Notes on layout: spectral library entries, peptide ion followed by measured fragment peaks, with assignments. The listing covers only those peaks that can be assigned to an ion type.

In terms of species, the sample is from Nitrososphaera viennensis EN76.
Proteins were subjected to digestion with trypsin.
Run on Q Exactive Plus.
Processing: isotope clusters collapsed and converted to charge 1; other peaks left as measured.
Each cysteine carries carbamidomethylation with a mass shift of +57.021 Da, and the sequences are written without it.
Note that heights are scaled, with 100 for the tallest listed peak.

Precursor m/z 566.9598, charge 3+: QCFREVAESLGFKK
120.081 26 imm F
129.102 100 y1-H2O
130.086 14 y1-NH3
147.113 20 y1
171.114 2 int(VA)
173.091 4 int(AE-CO)
201.088 4 int(AE)
272.071 9 b2-NH3
275.207 20 y2
276.172 5 int(FK)
286.151 4 int(RE)
288.125 2 b4-NH3(2+)
352.646 2 b5-NH3(2+)
405.216 2 int(SLGF)
422.277 5 y3
479.299 30 y4
501.731 3 b8-H2O(2+)
545.737 2 b9-NH3(2+)
575.240 11 b4-NH3
592.383 11 y5
630.293 13 b11-H2O(2+)
679.415 28 y6
704.280 37 b5-NH3
721.319 2 b5
803.350 23 b6-NH3
808.461 15 y7
874.389 16 b7-NH3
879.494 20 y8
1003.424 2 b8-NH3
1090.459 4 b9-NH3
Chance of being right: 99%

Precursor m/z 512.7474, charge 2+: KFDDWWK
84.081 100 imm K-NH3
101.108 3 a1
120.081 10 imm F
129.102 42 y1-H2O
130.086 14 y1-NH3
147.113 16 y1
159.092 25 imm W
333.193 10 y2
378.130 2 int(FDD)
519.274 2 y3
634.298 2 y4
749.320 5 y5
896.384 7 y6
Chance of being right: 99%